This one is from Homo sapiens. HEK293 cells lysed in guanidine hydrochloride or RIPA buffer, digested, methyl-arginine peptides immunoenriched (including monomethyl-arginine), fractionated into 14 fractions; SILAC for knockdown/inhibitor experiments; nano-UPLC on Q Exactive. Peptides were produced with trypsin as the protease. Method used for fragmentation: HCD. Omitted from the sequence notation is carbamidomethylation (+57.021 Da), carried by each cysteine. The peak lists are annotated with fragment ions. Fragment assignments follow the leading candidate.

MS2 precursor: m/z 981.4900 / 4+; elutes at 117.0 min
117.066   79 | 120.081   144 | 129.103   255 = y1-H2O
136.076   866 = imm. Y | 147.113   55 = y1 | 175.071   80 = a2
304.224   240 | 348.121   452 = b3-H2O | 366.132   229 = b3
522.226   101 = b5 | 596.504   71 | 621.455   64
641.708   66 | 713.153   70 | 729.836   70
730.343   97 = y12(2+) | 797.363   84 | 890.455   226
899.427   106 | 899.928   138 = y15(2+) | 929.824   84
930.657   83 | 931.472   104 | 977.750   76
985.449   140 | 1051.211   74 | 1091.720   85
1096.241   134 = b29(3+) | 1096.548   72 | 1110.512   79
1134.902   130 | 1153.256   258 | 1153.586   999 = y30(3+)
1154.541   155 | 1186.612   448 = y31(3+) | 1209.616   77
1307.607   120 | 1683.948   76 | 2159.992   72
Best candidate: DSYVGDEAQSKRGILTLKYPIEHGIITN(+0.98)WDDMEK [45%] / DSYVGDEAQSKRGILTLKYPIEHGIITNWDDMEK selected as M+1 [10%]
Neutral mass: 3921.931 Da